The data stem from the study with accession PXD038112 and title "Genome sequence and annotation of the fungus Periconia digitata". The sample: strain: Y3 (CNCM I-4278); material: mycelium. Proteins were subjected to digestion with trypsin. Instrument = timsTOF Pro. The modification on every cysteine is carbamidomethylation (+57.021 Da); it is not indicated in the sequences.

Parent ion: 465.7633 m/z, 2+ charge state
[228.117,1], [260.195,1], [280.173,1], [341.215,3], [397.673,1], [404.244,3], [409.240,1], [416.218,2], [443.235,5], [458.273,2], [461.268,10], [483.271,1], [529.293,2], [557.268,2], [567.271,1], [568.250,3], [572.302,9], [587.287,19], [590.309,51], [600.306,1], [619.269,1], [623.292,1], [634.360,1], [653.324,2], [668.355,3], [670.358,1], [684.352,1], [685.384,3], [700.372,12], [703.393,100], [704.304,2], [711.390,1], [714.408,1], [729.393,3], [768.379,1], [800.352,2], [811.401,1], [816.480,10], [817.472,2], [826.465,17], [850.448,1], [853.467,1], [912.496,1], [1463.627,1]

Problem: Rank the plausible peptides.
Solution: NLLEGSGLK
Estimated confidence: very strong
Alternatives: none found

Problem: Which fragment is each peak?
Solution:
ion	m/z
y_2	260.195
y_4	404.244
y_5	461.268
y_6	590.309
y_7	703.393
y_8	816.480
b_3	341.215
y_6-H2O	572.302
y_7-H2O	685.384
b_7-H2O	653.324

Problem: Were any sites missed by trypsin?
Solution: Missed sites: 0.

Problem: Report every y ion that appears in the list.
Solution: y2, y4, y5, y6, y7 and y8.

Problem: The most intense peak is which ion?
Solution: It is y_7 at m/z 703.393: the last 7 residues (LEGSGLK), charge 1+.